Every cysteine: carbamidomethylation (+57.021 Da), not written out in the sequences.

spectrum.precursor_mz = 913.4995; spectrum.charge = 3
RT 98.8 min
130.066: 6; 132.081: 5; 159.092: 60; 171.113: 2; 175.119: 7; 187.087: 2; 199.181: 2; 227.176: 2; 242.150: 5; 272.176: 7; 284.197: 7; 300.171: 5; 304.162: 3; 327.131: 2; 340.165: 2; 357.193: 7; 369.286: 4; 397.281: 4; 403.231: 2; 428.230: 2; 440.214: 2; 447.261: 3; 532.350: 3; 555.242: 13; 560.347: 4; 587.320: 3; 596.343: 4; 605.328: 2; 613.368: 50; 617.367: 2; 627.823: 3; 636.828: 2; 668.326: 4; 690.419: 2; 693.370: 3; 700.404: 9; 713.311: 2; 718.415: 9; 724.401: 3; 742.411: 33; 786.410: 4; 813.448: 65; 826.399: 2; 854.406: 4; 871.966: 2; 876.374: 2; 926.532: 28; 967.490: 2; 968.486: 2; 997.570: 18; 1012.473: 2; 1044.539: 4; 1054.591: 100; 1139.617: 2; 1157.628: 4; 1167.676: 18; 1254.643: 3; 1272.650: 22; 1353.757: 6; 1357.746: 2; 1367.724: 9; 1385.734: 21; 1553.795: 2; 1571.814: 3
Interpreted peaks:
y1	175.12
y2	304.16
y3	403.23
y5	613.37
y6	742.41
y7	813.45
y8	926.53
y9	997.57
y10	1054.59
y11	1167.68
y12	1353.76
b2	227.18
b3	284.20
b4	397.28
b5	560.35
b6	617.37
b7	718.42
b10	1044.54
b11	1157.63
b12	1272.65
b13	1385.73
b14	1571.81
y5-NH3	596.34
y6-H2O	724.40
b7-H2O	700.40
b11-H2O	1139.62
b12-H2O	1254.64
b13-H2O	1367.72
b14-H2O	1553.80
a2	199.18
a4	369.29
a5	532.35
a7	690.42
a13	1357.75
LG internal	171.11
IGA internal	242.15
IW-CO internal	272.18
IW internal	300.17
PDN internal	327.13
WIG internal	357.19
WIGA internal	428.23
PDNI internal	440.21
LGLY internal	447.26
PDNID internal	555.24
PDNIDI internal	668.33
imm(W)	159.09
Candidates, best first:
1. LLGLYGTPDNIDIWIGAIAEPLVER [confident]
PTMs: none
Elemental formula: C127H200N30O37
Theoretical neutral mass: 2737.4691 Da
Intensity explained: 92%
Protein: Lactoperoxidase (LPO, P22079)
Taxon: Homo sapiens
Neutral mass: 2737.477 Da

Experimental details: The sample material stems from Homo sapiens. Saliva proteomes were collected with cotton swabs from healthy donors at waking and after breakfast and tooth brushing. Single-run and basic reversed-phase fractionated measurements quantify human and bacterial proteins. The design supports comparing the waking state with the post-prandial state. Conditions of this sample: material: saliva; clinical group: healthy. Cleaved with trypsin. The data were collected using HCD fragmentation.